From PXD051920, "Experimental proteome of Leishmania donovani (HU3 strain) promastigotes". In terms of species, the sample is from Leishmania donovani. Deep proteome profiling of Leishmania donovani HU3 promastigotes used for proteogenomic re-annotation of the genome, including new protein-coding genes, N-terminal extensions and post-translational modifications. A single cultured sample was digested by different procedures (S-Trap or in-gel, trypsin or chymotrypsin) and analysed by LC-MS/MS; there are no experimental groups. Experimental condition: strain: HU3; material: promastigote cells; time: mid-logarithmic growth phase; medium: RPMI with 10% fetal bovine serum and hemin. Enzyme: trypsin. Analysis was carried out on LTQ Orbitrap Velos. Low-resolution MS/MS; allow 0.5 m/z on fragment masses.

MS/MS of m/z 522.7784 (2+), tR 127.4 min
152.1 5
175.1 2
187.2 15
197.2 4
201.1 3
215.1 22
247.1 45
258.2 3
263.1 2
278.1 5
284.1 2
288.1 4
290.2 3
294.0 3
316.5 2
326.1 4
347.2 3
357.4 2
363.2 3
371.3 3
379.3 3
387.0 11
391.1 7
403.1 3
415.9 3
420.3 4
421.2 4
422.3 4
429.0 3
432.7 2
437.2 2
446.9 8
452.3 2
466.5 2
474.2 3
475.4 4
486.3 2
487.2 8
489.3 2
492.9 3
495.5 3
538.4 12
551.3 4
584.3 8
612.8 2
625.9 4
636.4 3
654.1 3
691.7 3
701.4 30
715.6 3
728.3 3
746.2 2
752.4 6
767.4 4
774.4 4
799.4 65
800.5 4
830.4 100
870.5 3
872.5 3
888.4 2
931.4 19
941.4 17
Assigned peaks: y(2) 278.1, y(3) 391.1, y(4) 538.4, y(5) 701.4, y(6) 830.4, y(7) 931.4, b(2) 215.1, b(6) 767.4, b(2)-H2O 197.2, b(3)-H2O 326.1, b(4)-H2O 489.3, b(5)-H2O 636.4, a(2) 187.2
Hits: {"LTEYFLMK": "near certain, 99%"}
Mods: none
Molecular formula: C50H77N9O13S
Monoisotopic mass: 1043.5362 Da
Intensity explained: 43%
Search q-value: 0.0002
Measured neutral mass: 1043.542 Da
Order not shown by the fragments: M7-K8